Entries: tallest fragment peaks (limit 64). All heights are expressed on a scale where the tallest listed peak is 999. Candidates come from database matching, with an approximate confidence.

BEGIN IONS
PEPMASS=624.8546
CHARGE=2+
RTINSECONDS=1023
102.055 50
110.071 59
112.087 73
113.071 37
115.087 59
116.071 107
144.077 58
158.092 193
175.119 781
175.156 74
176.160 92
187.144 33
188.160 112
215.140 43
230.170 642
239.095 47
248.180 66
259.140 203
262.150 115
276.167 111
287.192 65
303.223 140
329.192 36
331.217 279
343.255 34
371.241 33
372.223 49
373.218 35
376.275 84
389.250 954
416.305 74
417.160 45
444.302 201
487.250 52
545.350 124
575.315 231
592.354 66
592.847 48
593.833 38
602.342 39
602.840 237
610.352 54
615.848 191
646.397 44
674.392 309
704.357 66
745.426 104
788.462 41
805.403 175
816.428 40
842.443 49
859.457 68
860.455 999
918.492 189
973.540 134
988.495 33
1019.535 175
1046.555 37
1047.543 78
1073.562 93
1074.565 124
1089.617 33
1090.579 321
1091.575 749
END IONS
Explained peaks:
* 175.119 = y1 +R
* 276.167 = y2 +T
* 389.250 = y3 +L
* 575.315 = y5 +AD
* 704.357 = y6 +E
* 805.403 = y7 +T
* 918.492 = y8 +I
* 331.217 = b1 +[TMT6plex]-T
* 444.302 = b2 +I
* 545.350 = b3 +T
* 674.392 = b4 +E
* 745.426 = b5 +A
* 860.455 = b6 +D
* 973.540 = b7 +L
* 158.092 = y1-NH3
* 259.140 = y2-NH3
* 371.241 = y3-H2O
* 372.223 = y3-NH3
* 487.250 = y4-NH3
* 842.443 = b6-H2O
* 303.223 = a1
* 416.305 = a2
* 646.397 = a4
* 615.848 = prec-H2O^2+
* 187.144 = internal IT-CO
* 215.140 = internal IT
* 417.160 = internal TEAD
* 102.055 = imm. E
* 112.087 = imm. R-NH3
* 230.170 = tag ion
Top candidate: [TMT6plex]-TITEADLTR
Probability: 0.99
PTMs: a TMT 6/10/11-plex tag on the N-terminus | Formula: C50[13C]4H94N13[15N]O19 | Calculated monoisotopic mass: 1247.6924 Da | Error: +1.8 ppm | Explained intensity: 66% | Protein match: SAM domain-containing protein (A0A8V0X3D0) | Taxon: Gallus gallus | Observed mass: 1247.695 Da | Stretches of unproven order: none

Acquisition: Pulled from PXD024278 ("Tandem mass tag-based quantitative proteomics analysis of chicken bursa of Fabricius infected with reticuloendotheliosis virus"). Sample origin: Gallus gallus. Sample details: strain: specific-pathogen-free chicken; material: bursa of Fabricius; fraction: 5. Digestion enzyme: trypsin. Fragmentation: HCD; instrument: Q Exactive Plus.